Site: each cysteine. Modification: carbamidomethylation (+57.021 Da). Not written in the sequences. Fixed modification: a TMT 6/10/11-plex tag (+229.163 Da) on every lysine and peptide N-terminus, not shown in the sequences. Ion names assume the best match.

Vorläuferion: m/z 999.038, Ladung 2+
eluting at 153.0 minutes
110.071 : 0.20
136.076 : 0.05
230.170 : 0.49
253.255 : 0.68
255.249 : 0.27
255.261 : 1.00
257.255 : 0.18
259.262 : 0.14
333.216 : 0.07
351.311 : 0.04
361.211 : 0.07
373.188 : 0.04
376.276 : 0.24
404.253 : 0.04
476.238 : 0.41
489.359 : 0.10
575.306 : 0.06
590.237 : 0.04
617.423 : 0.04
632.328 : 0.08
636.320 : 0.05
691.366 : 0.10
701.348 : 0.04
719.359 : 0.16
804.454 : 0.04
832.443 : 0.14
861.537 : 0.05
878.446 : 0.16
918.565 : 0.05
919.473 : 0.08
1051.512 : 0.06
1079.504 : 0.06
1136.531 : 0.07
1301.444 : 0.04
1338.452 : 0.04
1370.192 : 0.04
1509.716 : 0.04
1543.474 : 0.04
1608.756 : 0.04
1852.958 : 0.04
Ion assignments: 376.276 y1 +K; 489.359 y2 +I; 617.423 y3 +Q; 861.537 y5 +PF; 918.565 y6 +G; 361.211 b1 +M; 476.238 b2 +D; 575.306 b3 +V; 632.328 b4 +G; 719.359 b5 +S; 832.443 b6 +L; 919.473 b7 +S; 1079.504 b8 +C; 1136.531 b9 +G; 701.348 b5-H2O; 333.216 a1; 691.366 a5; 804.454 a6; 1051.512 a8; 373.188 internal PFQ; 230.170 whole tag
Proposed sequence: MDVGSLSCGPFQIK, 0.99
Modifications: only the fixed ones
Elemental formula: C82[13C]8H147N19[15N]2O25S2
Calculated monoisotopic mass: 1996.0527 Da
Bonds covered: 12 of 13
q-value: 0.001
Neutral mass: 1996.061 Da
Residues whose order the peaks leave open: P10-F11

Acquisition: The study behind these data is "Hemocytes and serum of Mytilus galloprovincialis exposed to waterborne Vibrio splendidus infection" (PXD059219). This one is from Mytilus galloprovincialis. Recorded for this sample: run type: fraction series; material: hemocytes; tmt mix: 5 control and 5 Vibrio splendidus infected pools; fraction: high pH fraction 7. The enzyme used for digestion was trypsin. Acquisition was done on LTQ Orbitrap Elite.